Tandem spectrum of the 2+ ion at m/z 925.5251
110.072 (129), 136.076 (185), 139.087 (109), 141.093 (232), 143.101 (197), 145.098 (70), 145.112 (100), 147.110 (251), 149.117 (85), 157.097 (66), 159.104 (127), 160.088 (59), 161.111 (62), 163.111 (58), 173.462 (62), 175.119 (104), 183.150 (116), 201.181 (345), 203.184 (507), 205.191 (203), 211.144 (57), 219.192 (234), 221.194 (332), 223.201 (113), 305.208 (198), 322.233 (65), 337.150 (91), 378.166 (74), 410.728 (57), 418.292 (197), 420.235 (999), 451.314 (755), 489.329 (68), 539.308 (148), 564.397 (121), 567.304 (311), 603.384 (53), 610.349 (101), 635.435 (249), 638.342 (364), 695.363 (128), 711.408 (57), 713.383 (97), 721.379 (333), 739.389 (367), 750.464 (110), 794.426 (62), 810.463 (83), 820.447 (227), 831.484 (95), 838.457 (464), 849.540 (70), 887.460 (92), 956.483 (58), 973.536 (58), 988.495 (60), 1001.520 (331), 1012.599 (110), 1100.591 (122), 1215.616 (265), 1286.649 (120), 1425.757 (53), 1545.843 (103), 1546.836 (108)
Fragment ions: 451.31: y1 +K(itraq8), 564.40: y2 +I, 635.44: y3 +A, 750.46: y4 +D, 849.54: y5 +V, 1012.60: y6 +Y, 420.24: b1 +(itraq8)-D, 567.30: b2 +F, 638.34: b3 +A, 739.39: b4 +T, 838.46: b5 +V, 1001.52: b6 +Y, 1100.59: b7 +V, 1215.62: b8 +D, 1286.65: b9 +A, 721.38: b4-H2O, 820.45: b5-H2O, 539.31: a2, 610.35: a3, 810.46: a5, 378.17: int(YVD), 136.08: Y immonium
Candidate: (itraq8)-DFATVYVDAIK(itraq8)
Chance of being right: 99%
Alternatives: none found
Modifications: an iTRAQ 8-plex tag on the N-terminus and an iTRAQ 8-plex tag on K11; Elemental formula: C72[13C]14H136N18[15N]2O24; Monoisotopic mass: 1849.0447 Da; Precursor mass error: -4.9 ppm; Share of listed intensity explained: 53%; Bonds covered: 10 of 10; Measured neutral mass: 1849.036 Da

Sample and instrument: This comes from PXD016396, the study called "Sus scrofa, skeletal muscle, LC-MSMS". The sample material stems from Sus scrofa domesticus. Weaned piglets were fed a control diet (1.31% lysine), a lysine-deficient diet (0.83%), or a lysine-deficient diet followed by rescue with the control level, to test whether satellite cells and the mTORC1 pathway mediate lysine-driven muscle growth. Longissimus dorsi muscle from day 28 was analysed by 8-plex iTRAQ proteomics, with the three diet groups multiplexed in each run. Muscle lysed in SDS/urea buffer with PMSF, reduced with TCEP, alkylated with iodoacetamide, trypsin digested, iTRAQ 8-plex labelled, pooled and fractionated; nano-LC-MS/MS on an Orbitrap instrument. Experimental condition: run type: fraction series; strain: Duroc x Landrace x Large White crossbred; material: longissimus dorsi skeletal muscle; multiplexed diets: control (1.31% lysine), lysine deficiency (0.83% lysine), lysine rescue, pooled reference; fraction: 14. For digestion, trypsin was used. Data were collected with HCD fragmentation on Orbitrap Fusion.